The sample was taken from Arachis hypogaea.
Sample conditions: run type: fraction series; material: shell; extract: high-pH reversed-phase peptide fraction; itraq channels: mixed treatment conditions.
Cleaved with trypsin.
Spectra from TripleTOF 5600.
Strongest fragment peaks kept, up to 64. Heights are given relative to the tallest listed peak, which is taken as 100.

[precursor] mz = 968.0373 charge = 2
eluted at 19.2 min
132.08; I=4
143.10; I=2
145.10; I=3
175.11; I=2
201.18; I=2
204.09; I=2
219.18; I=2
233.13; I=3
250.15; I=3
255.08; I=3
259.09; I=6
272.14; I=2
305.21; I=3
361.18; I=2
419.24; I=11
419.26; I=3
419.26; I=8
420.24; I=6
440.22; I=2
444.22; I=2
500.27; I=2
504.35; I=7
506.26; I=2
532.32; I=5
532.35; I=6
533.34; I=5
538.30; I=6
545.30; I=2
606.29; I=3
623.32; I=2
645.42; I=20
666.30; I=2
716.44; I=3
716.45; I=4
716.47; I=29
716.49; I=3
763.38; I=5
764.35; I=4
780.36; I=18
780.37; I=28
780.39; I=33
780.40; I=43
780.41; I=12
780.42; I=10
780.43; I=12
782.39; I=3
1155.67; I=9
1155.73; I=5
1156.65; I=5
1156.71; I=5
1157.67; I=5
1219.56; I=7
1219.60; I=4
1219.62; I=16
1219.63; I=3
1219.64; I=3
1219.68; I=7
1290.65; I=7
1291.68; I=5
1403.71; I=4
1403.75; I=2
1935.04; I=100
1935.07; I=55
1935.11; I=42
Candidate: (itraq8)-NILAPGVADPHGQWR (confidence 90%)
Modifications: an iTRAQ 8-plex tag on the N-terminus
Formula: C80[13C]7H135N26[15N]O23
Mass error: +8.8 ppm
Matched intensity: 20%
Residues whose order the peaks leave open: P5-D9, P10-R15
Labelled peaks:
- y6, 780.39
- y11, 1219.60
- y12 +A, 1290.65
- y13 +L, 1403.71
- b1 +(itraq8)-N, 419.26
- b3 +IL, 645.42
- b4 +A, 716.47
- b9, 1155.67
- y5-NH3, 666.30
- y6-NH3, 763.38
- a2, 504.35
- cleaved tag, 305.21